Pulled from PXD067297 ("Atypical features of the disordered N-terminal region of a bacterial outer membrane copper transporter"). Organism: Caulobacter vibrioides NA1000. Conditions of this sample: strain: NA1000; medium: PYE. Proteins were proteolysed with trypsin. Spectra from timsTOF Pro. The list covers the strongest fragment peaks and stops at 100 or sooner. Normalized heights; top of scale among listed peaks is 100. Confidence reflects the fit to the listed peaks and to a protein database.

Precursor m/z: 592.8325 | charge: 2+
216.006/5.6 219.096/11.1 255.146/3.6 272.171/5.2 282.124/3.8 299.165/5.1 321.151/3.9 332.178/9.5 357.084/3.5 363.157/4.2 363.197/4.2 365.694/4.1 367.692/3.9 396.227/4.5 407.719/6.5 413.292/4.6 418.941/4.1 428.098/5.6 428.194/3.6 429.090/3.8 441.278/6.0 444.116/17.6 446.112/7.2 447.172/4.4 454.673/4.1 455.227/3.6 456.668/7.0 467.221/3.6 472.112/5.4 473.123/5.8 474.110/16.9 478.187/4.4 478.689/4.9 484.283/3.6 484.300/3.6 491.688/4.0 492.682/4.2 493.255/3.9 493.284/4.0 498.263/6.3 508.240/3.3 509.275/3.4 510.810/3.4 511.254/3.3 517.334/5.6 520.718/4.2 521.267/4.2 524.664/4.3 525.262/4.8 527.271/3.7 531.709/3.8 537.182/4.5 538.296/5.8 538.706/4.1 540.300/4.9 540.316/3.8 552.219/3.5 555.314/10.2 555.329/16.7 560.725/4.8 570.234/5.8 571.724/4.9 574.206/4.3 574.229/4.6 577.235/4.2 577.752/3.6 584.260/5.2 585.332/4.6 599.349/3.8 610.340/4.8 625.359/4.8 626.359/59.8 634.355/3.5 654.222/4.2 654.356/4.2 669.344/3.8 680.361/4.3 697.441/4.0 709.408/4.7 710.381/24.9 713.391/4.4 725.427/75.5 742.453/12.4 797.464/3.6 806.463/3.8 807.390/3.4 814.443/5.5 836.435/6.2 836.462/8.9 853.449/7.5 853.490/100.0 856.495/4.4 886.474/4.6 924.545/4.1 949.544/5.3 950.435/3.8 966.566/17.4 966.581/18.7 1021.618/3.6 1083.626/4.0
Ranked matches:
1. KGAALNAVQIAE, 0.99
PTMs: none; Formula: C51H89N15O17; Monoisotopic mass: 1183.6561 Da; Bond coverage: 6 of 11; Protein: Aspartate-semialdehyde dehydrogenase (asd, A0A0H3CDS9); Organism: Caulobacter vibrioides; Neutral mass: 1183.650 Da; Peptide ends: one end was not made by the enzyme
Peaks accounted for: y2+ (219.096), y3+ (332.178), b5+ (441.278), b6-NH3+ (538.296), b6+ (555.329), b7+ (626.359), b8+ (725.427), b9-NH3+ (836.462), b9+ (853.490), b10-NH3+ (949.544), b10+ (966.566)